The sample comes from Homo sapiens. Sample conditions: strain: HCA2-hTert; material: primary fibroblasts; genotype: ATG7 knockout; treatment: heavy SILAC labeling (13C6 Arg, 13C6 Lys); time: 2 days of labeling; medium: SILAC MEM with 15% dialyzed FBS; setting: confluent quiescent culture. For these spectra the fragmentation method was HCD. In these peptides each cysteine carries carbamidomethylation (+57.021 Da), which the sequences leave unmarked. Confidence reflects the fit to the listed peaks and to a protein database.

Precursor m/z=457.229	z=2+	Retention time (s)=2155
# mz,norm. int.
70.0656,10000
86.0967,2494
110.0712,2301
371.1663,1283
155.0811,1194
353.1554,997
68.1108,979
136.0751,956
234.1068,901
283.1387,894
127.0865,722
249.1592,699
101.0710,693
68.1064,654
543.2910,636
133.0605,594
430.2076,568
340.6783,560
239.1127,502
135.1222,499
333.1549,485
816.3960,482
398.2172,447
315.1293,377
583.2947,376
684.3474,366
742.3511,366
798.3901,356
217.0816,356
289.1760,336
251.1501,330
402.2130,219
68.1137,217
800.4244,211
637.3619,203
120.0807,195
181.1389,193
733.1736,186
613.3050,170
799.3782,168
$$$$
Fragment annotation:
mz,ion
70.0656,imm. P
86.0967,imm. L/I
101.0710,imm. Q
110.0712,imm. H
120.0807,imm. F
127.0865,a2
133.0605,y1
155.0811,b2
217.0816,y2-NH3
234.1068,y2
239.1127,int HT
251.1501,int IH
283.1387,b3
333.1549,int GQF
340.6783,b6++
353.1554,y3-H2O
371.1663,y3
398.2172,int FIH
402.2130,a4
430.2076,b4
543.2910,b5
613.3050,y5-H2O
742.3511,y6-NH3
798.3901,y7-H2O
799.3782,y7-NH3
816.3960,y7
Interpretation: PGQFIHTN (high, 99%)
Formula: C41H60N12O12; Monoisotopic mass: 912.4454 Da; Matched intensity: 82%; Protein: 6-phosphogluconate dehydrogenase, decarboxylating (PGD, P52209); Protein positions: 461-468; Protein's organism: Homo sapiens; Residues the ladder does not order: none